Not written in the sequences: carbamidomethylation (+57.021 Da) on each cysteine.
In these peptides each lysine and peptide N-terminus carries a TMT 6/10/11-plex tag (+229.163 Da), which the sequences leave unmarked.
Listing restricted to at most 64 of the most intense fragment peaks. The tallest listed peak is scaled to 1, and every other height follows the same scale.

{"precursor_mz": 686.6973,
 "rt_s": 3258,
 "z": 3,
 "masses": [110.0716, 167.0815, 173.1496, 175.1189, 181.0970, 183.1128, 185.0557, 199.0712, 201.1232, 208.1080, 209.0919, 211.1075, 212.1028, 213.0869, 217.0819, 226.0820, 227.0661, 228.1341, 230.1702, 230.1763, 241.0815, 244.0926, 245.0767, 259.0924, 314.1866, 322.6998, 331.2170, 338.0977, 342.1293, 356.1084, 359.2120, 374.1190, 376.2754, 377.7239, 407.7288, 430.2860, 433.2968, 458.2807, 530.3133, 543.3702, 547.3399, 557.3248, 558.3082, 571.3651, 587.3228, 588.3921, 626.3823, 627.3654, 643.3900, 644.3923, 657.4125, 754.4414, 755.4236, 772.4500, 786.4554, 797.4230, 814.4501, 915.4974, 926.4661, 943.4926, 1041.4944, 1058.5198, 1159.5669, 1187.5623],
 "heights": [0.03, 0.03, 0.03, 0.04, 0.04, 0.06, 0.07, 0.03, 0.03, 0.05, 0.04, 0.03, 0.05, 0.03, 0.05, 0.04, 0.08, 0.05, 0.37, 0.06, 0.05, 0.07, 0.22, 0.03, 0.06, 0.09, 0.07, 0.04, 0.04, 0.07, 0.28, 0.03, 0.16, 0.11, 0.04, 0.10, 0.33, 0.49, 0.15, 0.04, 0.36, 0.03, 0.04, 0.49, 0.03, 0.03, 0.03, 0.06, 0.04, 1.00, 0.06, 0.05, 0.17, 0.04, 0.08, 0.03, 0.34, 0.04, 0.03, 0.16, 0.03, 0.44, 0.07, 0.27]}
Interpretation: EVLNEEDEVQPNGK, probability 99%
PTMs: only the fixed ones; Monoisotopic mass: 2057.0683 Da; Mass error: +0.9 ppm; Explained intensity: 86%; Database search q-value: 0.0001; Protein match: Fatty acid CoA ligase Acsl3 (ACSL3, O95573)
Fragment ions:
212.1028 int PN
217.0819 int ED-CO
226.0820 int NE-H2O
227.0661 int ED-H2O
228.1341 int LN
230.1702 cleaved tag
241.0815 int EE-H2O
244.0926 int NE
245.0767 int ED
259.0924 int EE
314.1866 y4-NH3^2+
322.6998 y4^2+
331.2170 a1
356.1084 int EED-H2O
359.2120 b1
374.1190 int EED
376.2754 y1
430.2860 a2
433.2968 y2
458.2807 b2
530.3133 y3-NH3
543.3702 a3
547.3399 y3
571.3651 b3
626.3823 y4-H2O
627.3654 y4-NH3
644.3923 y4
755.4236 y5-NH3
772.4500 y5
786.4554 a5
797.4230 b5-NH3
814.4501 b5
915.4974 a6
926.4661 b6-NH3
943.4926 b6
1041.4944 b7-NH3
1058.5198 b7
1159.5669 a8
1187.5623 b8

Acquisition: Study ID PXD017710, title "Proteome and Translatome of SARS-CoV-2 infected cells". Sample organism: Homo sapiens. Sample conditions: run type: fraction series; material: cells; fraction: 1. Protein cleavage by trypsin. MS instrument: Q Exactive HF | fragmentation: HCD.